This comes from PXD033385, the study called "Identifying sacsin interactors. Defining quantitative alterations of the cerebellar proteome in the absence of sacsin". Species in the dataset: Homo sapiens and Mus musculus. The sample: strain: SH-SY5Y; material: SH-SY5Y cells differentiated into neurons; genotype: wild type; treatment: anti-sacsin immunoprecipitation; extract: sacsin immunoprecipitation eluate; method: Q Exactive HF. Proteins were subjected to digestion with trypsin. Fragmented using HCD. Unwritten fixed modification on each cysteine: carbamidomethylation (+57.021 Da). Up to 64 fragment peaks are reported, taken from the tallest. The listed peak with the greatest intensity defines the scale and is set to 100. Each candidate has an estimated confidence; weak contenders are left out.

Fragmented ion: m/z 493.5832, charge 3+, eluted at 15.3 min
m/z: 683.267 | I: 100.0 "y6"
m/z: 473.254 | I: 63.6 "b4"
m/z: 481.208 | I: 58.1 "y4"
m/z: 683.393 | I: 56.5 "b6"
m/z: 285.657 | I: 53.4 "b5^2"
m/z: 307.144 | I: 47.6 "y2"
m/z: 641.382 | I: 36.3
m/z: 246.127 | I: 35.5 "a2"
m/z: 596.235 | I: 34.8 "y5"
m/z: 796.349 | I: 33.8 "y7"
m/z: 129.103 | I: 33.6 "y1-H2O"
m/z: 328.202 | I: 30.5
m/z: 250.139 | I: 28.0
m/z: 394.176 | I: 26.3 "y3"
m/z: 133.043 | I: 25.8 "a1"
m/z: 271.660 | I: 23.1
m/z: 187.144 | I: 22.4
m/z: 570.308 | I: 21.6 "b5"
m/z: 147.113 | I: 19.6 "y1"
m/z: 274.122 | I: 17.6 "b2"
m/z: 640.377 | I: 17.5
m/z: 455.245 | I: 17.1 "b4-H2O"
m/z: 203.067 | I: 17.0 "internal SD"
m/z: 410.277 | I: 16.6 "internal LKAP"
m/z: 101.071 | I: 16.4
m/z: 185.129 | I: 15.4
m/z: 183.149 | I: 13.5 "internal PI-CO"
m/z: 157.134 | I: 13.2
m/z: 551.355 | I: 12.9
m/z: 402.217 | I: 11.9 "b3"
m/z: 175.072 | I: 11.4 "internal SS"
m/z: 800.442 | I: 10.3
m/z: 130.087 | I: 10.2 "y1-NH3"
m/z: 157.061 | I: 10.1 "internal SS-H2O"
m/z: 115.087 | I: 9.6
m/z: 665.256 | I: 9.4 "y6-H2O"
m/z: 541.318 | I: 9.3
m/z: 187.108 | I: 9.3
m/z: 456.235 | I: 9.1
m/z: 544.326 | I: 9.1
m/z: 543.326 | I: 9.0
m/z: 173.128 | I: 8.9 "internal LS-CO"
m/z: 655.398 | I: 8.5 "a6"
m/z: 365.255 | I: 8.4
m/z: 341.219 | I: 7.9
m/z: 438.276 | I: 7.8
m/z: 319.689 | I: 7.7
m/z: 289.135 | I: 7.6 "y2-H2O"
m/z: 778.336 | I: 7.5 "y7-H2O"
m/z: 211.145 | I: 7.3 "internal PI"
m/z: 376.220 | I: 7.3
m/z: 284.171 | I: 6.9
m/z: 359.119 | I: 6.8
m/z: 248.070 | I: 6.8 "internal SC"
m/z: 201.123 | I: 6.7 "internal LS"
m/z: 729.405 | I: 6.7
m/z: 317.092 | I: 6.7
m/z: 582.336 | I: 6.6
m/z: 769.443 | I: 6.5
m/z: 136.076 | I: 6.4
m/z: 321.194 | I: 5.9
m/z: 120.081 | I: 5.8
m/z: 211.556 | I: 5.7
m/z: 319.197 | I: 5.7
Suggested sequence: CLKAPILSDSSCK
Confidence: near certain, 99%
PTMs: only the fixed ones
Error: +0.6 ppm
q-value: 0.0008
Residues the ladder does not order: C1-L2